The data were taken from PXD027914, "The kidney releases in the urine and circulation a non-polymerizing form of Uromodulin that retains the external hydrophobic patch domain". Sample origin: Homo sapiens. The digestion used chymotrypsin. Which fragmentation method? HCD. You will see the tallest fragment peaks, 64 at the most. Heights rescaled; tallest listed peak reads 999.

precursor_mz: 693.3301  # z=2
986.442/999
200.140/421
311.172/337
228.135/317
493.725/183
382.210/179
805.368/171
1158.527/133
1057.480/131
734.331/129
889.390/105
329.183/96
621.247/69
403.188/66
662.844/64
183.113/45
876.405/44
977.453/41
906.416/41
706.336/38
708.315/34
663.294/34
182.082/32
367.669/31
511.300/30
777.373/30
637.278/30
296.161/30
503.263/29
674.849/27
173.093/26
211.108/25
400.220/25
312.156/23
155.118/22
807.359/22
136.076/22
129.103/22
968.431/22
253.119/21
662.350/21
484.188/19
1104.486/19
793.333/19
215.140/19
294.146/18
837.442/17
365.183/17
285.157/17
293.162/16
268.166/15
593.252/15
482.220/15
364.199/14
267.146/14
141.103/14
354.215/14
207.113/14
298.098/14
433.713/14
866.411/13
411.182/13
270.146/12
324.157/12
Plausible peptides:
* NLTAPPEC[Carbamidomethyl]HLAY [high]
Modifications: carbamidomethylation on C8 | Error: +0.8 ppm | Matched intensity: 79% | Taxon: Homo sapiens | Precursor neutral mass: 1384.646 Da | Stretches of unproven order: N1-L2, P6-E7, H9-L10
Ions assigned: y8+ (986.442); a2+ (200.140); b3-H2O+ (311.172); b2+ (228.135); y8++ (493.725); b4-H2O+ (382.210); y10+ (1158.527); y9+ (1057.480); internal PPEC[Carbamidomethyl]HL (734.331); y7+ (889.390); b3+ (329.183); internal PPEC[Carbamidomethyl]H (621.247); b7-NH3+ (706.336); internal PEC[Carbamidomethyl]HLA (708.315); y5+ (663.294); y1+ (182.082); internal PEC[Carbamidomethyl]HL (637.278); y4+ (503.263); internal TA (173.093); b2-NH3+ (211.108); b4+ (400.220); b3-NH3+ (312.156); imm Y (136.076); y8-H2O+ (968.431); y2+ (253.119); internal PPEC[Carbamidomethyl] (484.188); internal LT (215.140); internal C[Carbamidomethyl]HLA (482.220); internal C[Carbamidomethyl]H (298.098); internal C[Carbamidomethyl]HL (411.182); internal TAP (270.146); internal PPE (324.157)